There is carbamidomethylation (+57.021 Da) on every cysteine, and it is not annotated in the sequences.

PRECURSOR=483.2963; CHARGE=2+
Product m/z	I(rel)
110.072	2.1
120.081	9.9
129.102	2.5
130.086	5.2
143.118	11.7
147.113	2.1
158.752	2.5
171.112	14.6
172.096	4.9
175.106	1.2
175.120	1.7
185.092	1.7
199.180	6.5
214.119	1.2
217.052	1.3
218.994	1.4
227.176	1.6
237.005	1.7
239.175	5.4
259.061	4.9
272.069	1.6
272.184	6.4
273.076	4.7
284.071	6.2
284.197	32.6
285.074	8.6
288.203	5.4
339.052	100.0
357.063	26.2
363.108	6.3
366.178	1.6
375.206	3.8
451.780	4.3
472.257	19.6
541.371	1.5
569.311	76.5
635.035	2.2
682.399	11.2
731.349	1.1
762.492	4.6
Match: GLLLPPPMK - 99%
Modifications: none
Precursor mass error: +0.1 ppm
Intensity explained: 46%
Bonds covered: 6 of 8
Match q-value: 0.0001
Organism: Homo sapiens
Observed mass: 964.578 Da
Ions assigned: y1-H2O at 129.102, y1-NH3 at 130.086, a2 at 143.118, y1 at 147.113, b2 at 171.112, int. LL-CO at 199.180, int. LL at 227.176, b3 at 284.197, y3 at 375.206, y4 at 472.257, y5 at 569.311, y6 at 682.399

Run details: In terms of species, the sample is from Homo sapiens. Recorded for this sample: strain: HCT116; material: cells; treatment: DSP crosslinking; extract: immunoprecipitation, on-bead tryptic digest. The peptides result from digestion with trypsin. The instrument in this experiment was Q Exactive Plus. Fragment m/z values are singly charged equivalents where a charge could be assigned, and as recorded otherwise.